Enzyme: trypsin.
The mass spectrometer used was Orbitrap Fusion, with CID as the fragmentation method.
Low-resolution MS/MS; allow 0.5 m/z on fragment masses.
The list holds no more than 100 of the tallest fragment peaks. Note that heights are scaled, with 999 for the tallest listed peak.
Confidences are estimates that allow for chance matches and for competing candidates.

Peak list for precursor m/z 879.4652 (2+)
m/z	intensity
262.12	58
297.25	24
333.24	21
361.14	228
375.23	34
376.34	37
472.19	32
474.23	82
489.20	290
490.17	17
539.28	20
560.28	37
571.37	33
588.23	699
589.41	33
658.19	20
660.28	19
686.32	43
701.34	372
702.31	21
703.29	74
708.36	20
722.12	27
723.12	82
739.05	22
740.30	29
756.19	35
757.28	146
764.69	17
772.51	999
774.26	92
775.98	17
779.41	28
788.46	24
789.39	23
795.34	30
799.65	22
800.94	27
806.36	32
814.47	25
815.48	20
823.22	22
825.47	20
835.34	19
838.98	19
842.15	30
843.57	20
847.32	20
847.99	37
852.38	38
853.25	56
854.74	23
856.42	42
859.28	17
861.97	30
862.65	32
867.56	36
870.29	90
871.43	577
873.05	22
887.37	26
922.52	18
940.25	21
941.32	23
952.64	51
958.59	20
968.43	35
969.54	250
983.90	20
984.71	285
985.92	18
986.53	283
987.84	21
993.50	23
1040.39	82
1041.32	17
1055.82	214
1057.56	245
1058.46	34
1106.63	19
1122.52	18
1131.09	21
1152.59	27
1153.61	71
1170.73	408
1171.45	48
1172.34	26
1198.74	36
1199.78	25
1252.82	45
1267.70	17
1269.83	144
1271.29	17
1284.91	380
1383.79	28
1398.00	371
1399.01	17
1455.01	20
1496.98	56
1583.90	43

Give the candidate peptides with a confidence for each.
M(ox)NVLNDALVAIVNAER
Confidence: 99%

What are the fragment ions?
262.12: b2, 333.24: a3, 361.14: b3, 375.23: y3, 472.19: y4-NH3, 474.23: b4, 489.20: y4, 490.17: y4 isotope, 560.28: a5, 588.23: b5 or y5, 686.32: b6-NH3, 701.34: y6, 702.31: y6 isotope, 703.29: b6, 757.28: b7-NH3, 772.51: y7, 774.26: b7, 871.43: y8, 887.37: b8, 968.43: b9-H2O, 969.54: b9-NH3, 984.71: y9, 986.53: b9, 1040.39: b10-NH3, 1041.32: b10-NH3 isotope, 1055.82: y10, 1057.56: b10, 1058.46: b10 isotope, 1170.73: y11, 1252.82: b12-NH3, 1269.83: b12, 1284.91: y12, 1383.79: b13, 1398.00: y13, 1399.01: y13 isotope, 1496.98: y14, 1583.90: b15

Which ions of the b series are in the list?
b2, b3, b4, b6, b7, b8, b9, b10, b12, b13 and b15.